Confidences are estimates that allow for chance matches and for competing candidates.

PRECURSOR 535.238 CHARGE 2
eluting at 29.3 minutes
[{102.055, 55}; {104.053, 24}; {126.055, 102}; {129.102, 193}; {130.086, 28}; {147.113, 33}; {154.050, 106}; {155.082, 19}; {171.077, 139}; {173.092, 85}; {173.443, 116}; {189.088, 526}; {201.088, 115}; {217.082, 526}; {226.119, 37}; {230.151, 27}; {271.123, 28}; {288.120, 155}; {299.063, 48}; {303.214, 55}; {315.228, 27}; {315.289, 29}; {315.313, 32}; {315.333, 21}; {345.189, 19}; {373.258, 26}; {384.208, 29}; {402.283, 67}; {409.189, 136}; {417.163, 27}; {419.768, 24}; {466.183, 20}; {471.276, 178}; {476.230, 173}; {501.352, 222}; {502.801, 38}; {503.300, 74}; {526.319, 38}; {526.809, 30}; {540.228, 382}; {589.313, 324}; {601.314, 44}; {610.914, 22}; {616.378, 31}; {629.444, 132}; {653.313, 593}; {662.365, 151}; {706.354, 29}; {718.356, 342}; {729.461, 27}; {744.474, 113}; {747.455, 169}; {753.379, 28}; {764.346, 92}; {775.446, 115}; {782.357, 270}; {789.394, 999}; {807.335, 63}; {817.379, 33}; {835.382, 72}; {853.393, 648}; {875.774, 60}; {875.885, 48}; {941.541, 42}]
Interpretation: SEAELMRSM[Oxidation] (prob. 0.90) / SEAELM[Oxidation]RSM (prob. 0.05)
The fragments leave the site open.
Molecular formula: C41H72N12O17S2
Explained intensity: 66%
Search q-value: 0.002
Protein: Trimethylguanosine synthase (TGS1, Q96RS0)
Ions assigned under the best match: 789.394 [y7-CH4SO], 853.393 [y7], 653.313 [y5], 189.088 [a2], 217.082 [b2], 540.228 [y4], 718.356 [y6-CH4SO], 589.313 [y5-CH4SO], 782.357 [y6], 476.230 [y4-CH4SO], 288.120 [b3], 409.189 [y3], 201.088 [internal-EA], 764.346 [y6-H2O], 173.092 [internal-EA-CO], 835.382 [y7-H2O], 102.055 [Imm-E], 417.163 [b4], 104.053 [Imm-M], 345.189 [y3-CH4SO]

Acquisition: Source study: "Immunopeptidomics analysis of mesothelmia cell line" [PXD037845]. Taxon: Homo sapiens. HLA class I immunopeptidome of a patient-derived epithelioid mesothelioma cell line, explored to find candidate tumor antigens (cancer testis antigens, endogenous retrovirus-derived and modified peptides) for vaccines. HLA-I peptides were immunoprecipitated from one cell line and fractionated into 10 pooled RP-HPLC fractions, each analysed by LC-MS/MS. Enzyme: none (no digestion step). The mass spectrometer used for acquisition was Orbitrap Fusion.